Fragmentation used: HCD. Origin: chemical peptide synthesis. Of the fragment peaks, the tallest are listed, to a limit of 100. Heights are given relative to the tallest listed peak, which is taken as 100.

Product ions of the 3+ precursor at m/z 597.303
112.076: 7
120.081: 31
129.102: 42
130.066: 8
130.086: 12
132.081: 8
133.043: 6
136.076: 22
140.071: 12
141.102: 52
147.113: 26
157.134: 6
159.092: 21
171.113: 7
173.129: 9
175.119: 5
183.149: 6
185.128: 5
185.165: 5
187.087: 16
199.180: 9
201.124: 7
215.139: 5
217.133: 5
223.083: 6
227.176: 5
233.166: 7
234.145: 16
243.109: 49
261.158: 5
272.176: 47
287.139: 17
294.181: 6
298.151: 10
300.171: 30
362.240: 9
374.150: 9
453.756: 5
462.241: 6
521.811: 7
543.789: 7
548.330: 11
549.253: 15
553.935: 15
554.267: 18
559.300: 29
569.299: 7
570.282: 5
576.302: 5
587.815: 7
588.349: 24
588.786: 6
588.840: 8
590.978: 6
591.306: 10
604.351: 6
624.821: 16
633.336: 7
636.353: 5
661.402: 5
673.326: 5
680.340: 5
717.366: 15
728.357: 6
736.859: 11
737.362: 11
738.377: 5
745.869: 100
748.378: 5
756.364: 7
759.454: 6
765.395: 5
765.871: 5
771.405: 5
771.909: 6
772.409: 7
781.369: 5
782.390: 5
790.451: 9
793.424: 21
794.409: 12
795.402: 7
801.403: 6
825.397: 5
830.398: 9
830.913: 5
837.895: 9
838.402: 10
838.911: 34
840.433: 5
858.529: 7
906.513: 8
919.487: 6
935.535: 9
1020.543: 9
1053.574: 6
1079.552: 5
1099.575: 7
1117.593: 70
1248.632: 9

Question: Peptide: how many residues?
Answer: Peptide length = 15 residues.

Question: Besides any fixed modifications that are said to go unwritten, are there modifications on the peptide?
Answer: No, there is none to report.

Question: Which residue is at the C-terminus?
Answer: The residue is lysine (K).

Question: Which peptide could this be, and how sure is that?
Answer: LWGGQMPTEELWKSK 99%

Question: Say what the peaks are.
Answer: 129.102 -> y1-H2O, 130.086 -> y1-NH3, 147.113 -> y1, 159.092 -> Imm-W, 234.145 -> y2, 243.109 -> internal GGQ, 272.176 -> a2, 300.171 -> b2, 362.240 -> y3, 374.150 -> internal GGQM, 559.300 -> y9²⁺, 570.282 -> internal PTEEL, 591.306 -> parent-H2O³⁺, 624.821 -> y10²⁺, 661.402 -> y5, 680.340 -> y11-NH3²⁺, 717.366 -> y12²⁺, 736.859 -> y13-H2O²⁺, 737.362 -> y13-NH3²⁺, 745.869 -> y13²⁺, 790.451 -> y6, 830.398 -> y14-NH3²⁺, 838.911 -> y14²⁺, 919.487 -> y7, 1020.543 -> y8, 1099.575 -> y9-H2O, 1117.593 -> y9, 1248.632 -> y10

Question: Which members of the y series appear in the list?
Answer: y1, y2, y3, y5, y6, y7, y8, y9, y10, y12, y13 and y14.

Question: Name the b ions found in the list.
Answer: b2.